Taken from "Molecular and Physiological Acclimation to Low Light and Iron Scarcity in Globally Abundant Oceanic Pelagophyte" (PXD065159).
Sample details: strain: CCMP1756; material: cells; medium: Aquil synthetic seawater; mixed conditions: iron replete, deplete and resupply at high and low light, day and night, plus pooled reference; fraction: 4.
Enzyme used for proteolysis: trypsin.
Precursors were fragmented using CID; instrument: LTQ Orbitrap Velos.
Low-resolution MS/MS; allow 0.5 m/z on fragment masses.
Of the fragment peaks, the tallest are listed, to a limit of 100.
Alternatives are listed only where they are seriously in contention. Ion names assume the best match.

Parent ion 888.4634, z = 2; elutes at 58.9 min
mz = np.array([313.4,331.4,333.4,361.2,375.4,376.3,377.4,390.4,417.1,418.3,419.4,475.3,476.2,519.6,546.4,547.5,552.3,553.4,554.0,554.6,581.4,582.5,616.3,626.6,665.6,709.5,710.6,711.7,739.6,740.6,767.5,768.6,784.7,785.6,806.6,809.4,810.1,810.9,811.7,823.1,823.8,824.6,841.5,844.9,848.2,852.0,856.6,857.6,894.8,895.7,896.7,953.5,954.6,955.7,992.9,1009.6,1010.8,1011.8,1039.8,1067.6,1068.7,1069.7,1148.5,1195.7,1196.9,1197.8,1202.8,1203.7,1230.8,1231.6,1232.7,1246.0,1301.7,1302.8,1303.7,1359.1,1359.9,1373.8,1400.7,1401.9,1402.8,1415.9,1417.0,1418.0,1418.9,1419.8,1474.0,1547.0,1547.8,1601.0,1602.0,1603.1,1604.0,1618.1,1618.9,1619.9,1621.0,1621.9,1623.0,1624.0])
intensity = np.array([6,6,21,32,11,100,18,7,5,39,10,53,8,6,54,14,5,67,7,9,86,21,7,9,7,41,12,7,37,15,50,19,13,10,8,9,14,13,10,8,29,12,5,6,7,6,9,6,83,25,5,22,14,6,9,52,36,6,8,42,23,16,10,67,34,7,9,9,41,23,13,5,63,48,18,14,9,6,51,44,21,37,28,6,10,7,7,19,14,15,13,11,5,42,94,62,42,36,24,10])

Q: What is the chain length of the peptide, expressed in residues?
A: A total of 11 residues.

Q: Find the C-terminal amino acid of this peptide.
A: It is lysine (K).

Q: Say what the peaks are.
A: 376.3 (y1 +K[+229.1629]) | 475.3 (y2 +V) | 546.4 (y3 +A) | 709.5 (y4 +Y) | 894.8 (y6 +AN) | 1009.6 (y7 +D) | 1195.7 (y8 +W) | 1415.9 (y10 +GY) | 361.2 (b1 +[+229.1629]-M) | 418.3 (b2 +G) | 581.4 (b3 +Y) | 767.5 (b4 +W) | 953.5 (b6 +DA) | 1067.6 (b7 +N) | 1301.7 (b9 +YA) | 1400.7 (b10 +V) | 806.6 (y5-NH3) | 333.4 (a1) | 390.4 (a2) | 553.4 (a3) | 377.4 (y1 13C) | 419.4 (b2 13C) | 476.2 (y2 13C) | 547.5 (y3 13C) | 582.5 (b3 13C) | 710.6 (y4 13C) | 768.6 (b4 13C) | 895.7 (y6 13C) | 954.6 (b6 13C) | 1010.8 (y7 13C) | 1068.7 (b7 13C) | 1196.9 (y8 13C) | 1302.8 (b9 13C) | 1401.9 (b10 13C) | 1417.0 (y10 13C)

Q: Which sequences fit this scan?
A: [+229.1629]-MGYWDANYAVK[+229.1629]
Conf.: very strong, 99%
Competing matches: none

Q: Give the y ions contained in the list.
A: y1, y2, y3, y4, y6, y7, y8 and y10.